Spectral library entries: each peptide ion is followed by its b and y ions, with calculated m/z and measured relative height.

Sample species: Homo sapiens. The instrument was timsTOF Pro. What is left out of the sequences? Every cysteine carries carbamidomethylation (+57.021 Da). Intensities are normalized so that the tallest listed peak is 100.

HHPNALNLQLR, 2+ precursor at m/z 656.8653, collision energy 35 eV
275.125 34.9 b2
529.346 17.9 y4
643.389 15.3 y5
756.473 19.2 y6
827.510 10.2 y7
897.469 16.2 b8
941.553 8.9 y8
1025.528 4.7 b9
1038.605 100.0 y9
1138.612 9.8 b10
1175.664 27.7 y10

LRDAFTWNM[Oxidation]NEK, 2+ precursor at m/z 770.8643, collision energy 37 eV
270.192 47.7 b2
276.155 45.9 y2
385.219 20.2 b3
390.198 26.6 y3
456.257 100.0 b4
537.234 23.9 y4
603.325 52.3 b5
651.277 37.6 y5
704.373 51.4 b6
890.452 11.0 b7
938.404 39.5 y7
1004.495 30.3 b8
1085.472 32.1 y8
1151.530 44.0 b9
1156.509 41.3 y9
1265.573 29.3 b10
1271.536 9.2 y10
1394.616 11.0 b11

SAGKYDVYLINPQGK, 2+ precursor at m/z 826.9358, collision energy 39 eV
332.193 77.6 y3
344.193 88.0 b4
429.246 73.1 y4
507.256 71.6 b5
543.289 38.8 y5
622.283 86.6 b6
656.373 89.6 y6
721.352 71.6 b7
769.457 100.0 y7
884.415 91.1 b8
932.520 62.7 y8
997.499 17.9 b9
1031.588 55.2 y9
1110.583 79.1 b10
1146.615 14.9 y10
1224.626 59.7 b11

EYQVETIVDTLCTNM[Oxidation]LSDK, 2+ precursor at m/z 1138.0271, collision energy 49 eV
262.140 81.5 y2
293.113 45.6 b2
349.172 50.5 y3
421.172 66.0 b3
462.256 34.0 y4
520.240 44.7 b4
609.291 31.1 y5
649.283 67.0 b5
723.334 59.2 y6
750.330 42.7 b6
863.415 35.9 b7
962.483 28.1 b8
984.412 38.8 y8
1097.497 53.4 y9
1178.558 33.0 b10
1198.544 52.4 y10
1313.571 51.5 y11
1412.640 79.6 y12
1525.724 100.0 y13

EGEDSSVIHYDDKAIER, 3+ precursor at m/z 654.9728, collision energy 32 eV
304.162 27.6 y2
308.692 26.2 y5²⁺
366.206 77.8 y6²⁺
417.246 15.4 y3
488.283 62.0 y4
505.251 31.2 y8²⁺
573.781 100.0 y9²⁺
616.378 55.2 y5
630.323 64.7 y10²⁺
679.857 38.0 y11²⁺
723.373 30.3 y12²⁺
731.405 18.6 y6
766.889 10.9 y13²⁺
824.402 57.5 y14²⁺
830.378 15.8 b15²⁺
846.432 20.8 y7
888.924 29.0 y15²⁺
917.434 29.0 y16²⁺
1009.495 19.5 y8
1146.554 29.9 y9
1259.638 10.9 y10

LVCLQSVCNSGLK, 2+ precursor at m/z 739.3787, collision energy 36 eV
373.190 56.8 b3
404.250 51.7 y4
486.274 55.9 b4
518.293 44.1 y5
614.333 43.2 b5
678.324 100.0 y6
701.365 36.5 b6
777.392 37.3 y7
864.424 92.4 y8
992.483 22.9 y9
1105.567 17.8 y10
1265.598 43.2 y11

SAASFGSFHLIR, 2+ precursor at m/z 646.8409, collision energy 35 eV
288.203 46.4 y2
317.146 18.7 b4
401.287 39.2 y3
521.235 29.7 b6
538.346 43.5 y4
685.414 12.4 y5
755.336 19.6 b8
772.446 50.2 y6
829.468 100.0 y7
892.395 9.6 b9
976.536 63.1 y8
1005.479 24.4 b10
1063.568 24.9 y9
1134.605 27.3 y10

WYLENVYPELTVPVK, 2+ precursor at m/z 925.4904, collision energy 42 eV
246.181 45.5 y2
343.234 68.7 y3
350.150 100.0 b2
442.302 87.2 y4
463.234 54.5 b3
543.350 10.0 y5
592.277 36.5 b4
656.434 26.5 y6
706.320 15.6 b5
785.477 13.3 y7
805.388 19.4 b6
882.529 90.5 y8
968.451 10.9 b7
1045.593 61.6 y9
1144.661 22.3 y10
1258.704 14.7 y11
1387.747 19.9 y12
1500.831 5.2 y13
1507.747 23.2 b12

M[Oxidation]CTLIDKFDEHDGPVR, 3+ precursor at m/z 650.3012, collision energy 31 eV
308.073 23.7 b2
340.677 42.5 y6²⁺
371.240 19.2 y3
405.199 39.6 y7²⁺
409.121 21.2 b3
428.262 55.9 y4
462.712 36.3 y8²⁺
522.205 28.2 b4
536.246 32.6 y9²⁺
543.289 100.0 y5
570.757 17.6 b9²⁺
600.294 36.3 y10²⁺
635.278 20.0 b10²⁺
635.289 13.5 b5
657.807 35.1 y11²⁺
680.347 29.8 y6
714.349 64.1 y12²⁺
750.316 22.9 b6
761.321 58.3 b12²⁺
770.891 32.6 y13²⁺
789.832 28.6 b13²⁺
809.390 32.6 y7
821.415 40.4 y14²⁺
887.892 25.7 b15²⁺
901.431 38.8 y15²⁺
924.417 48.2 y8
1025.479 15.1 b8
1071.485 32.3 y9
1140.506 21.6 b9
1199.580 14.3 y10
1269.549 4.5 b10
1314.607 4.1 y11